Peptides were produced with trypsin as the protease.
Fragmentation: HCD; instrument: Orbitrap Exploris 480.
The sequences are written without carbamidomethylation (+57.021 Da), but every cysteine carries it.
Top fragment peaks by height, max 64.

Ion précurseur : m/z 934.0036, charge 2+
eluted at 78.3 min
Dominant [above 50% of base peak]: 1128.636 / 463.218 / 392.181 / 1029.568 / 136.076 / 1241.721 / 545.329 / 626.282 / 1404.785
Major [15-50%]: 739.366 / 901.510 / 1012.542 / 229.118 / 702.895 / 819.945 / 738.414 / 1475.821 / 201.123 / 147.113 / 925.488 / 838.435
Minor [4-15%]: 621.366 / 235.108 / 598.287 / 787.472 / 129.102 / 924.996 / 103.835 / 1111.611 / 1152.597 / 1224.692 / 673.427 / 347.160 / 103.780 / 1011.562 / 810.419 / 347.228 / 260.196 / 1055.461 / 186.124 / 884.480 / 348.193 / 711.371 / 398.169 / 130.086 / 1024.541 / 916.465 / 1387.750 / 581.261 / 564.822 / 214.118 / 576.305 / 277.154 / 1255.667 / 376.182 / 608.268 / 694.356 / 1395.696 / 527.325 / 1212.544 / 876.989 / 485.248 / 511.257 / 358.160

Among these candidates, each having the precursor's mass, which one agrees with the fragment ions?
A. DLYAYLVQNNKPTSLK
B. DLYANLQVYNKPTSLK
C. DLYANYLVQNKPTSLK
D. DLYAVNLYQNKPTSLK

A (DLYAYLVQNNKPTSLK).

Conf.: very high, 99%
Annotated peaks: 147.11 -> y1; 260.20 -> y2; 347.23 -> y3; 545.33 -> y5; 673.43 -> y6; 787.47 -> y7; 901.51 -> y8; 1029.57 -> y9; 1128.64 -> y10; 564.82 -> y10^2; 1241.72 -> y11; 621.37 -> y11^2; 1404.79 -> y12; 702.90 -> y12^2; 1475.82 -> y13; 738.41 -> y13^2; 819.95 -> y14^2; 229.12 -> b2; 392.18 -> b3; 463.22 -> b4; 626.28 -> b5; 739.37 -> b6; 838.44 -> b7; 129.10 -> y1-18; 130.09 -> y1-17; 884.48 -> y8-17; 1011.56 -> y9-18; 1012.54 -> y9-17; 1111.61 -> y10-17; 1224.69 -> y11-17; 1387.75 -> y12-17; 608.27 -> b5-18; 201.12 -> a2; 598.29 -> a5; 711.37 -> a6; 925.00 -> precursor-18^2; 925.49 -> precursor-17^2; 235.11 -> internal YA; 277.15 -> internal LY; 348.19 -> internal LYA; 398.17 -> internal YAY; 485.25 -> internal QNNK; 511.26 -> internal LYAY; 136.08 -> Y immonium